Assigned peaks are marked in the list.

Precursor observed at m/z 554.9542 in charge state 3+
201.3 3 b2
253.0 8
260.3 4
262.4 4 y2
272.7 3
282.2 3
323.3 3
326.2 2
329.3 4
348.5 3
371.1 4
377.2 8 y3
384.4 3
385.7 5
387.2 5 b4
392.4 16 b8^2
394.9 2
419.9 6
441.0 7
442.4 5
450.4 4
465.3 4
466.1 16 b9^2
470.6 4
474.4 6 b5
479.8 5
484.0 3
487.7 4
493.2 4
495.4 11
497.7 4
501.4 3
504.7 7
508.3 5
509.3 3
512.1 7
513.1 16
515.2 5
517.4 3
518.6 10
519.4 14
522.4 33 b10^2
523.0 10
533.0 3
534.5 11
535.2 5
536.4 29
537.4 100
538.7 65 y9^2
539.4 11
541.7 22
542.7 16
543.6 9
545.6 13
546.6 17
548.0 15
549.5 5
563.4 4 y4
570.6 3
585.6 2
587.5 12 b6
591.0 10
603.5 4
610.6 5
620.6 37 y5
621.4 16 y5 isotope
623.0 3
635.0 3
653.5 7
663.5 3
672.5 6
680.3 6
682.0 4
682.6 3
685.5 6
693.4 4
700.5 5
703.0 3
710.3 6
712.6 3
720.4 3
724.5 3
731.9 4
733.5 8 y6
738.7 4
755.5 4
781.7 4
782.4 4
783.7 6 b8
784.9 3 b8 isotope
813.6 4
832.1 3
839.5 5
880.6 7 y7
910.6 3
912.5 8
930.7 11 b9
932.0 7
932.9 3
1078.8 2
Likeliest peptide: SLDASIPVFLGWDSR [high, 99%]
Precursor error: -0.3 ppm; Share of listed intensity explained: 30%; Order taken from the database: S1-L2, D3-A4, P7-V8, S14-R15

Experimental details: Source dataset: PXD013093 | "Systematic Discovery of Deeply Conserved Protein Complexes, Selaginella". The specimen is from Selaginella moellendorffii. The sample: run type: fraction series; material: green tissue; extract: native protein extract, size exclusion chromatography; fraction: SEC fraction 33. Enzyme: trypsin. The experiment used Orbitrap Fusion Lumos as its mass spectrometer. The fragment scans are low resolution (about ±0.5 m/z).